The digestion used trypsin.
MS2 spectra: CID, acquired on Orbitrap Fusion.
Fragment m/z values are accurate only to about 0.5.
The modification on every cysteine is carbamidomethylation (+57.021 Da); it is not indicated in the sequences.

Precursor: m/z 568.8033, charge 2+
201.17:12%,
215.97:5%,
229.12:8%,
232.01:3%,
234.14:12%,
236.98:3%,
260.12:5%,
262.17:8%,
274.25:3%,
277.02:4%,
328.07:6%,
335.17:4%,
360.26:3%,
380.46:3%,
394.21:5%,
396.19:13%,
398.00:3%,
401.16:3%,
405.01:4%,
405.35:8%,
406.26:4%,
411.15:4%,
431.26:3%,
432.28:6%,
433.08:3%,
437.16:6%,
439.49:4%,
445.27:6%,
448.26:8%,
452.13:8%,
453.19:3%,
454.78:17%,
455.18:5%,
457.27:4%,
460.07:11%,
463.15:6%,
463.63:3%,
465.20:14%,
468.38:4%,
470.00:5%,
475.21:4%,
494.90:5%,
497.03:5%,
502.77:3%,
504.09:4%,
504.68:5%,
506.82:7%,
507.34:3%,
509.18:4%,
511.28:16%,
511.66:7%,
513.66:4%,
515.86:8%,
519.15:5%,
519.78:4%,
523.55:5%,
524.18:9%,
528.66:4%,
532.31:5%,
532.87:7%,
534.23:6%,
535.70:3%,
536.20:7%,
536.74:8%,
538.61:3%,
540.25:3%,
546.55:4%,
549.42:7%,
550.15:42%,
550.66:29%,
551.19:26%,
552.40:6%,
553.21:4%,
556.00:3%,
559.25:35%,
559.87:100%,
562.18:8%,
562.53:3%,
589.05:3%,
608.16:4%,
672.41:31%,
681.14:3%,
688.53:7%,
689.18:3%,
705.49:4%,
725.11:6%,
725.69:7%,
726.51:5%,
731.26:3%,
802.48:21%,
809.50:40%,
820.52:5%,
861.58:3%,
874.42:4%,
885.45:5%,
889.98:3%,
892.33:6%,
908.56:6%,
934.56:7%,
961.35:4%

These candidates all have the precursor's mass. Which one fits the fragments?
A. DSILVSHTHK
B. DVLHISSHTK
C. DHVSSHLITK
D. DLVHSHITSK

Option D.

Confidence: near certain
Fragment assignments:
m/z 234.14: y2
m/z 335.17: y3
m/z 448.26: y4
m/z 672.41: y6
m/z 809.50: y7
m/z 405.35: y7^2
m/z 908.56: y8
m/z 454.78: y8^2
m/z 511.28: y9^2
m/z 229.12: b2
m/z 465.20: b4
m/z 802.48: b7
m/z 431.26: y4-NH3
m/z 396.19: y7-H2O^2
m/z 534.23: b5-H2O
m/z 885.45: b8-H2O
m/z 201.17: a2
m/z 559.87: prec-H2O^2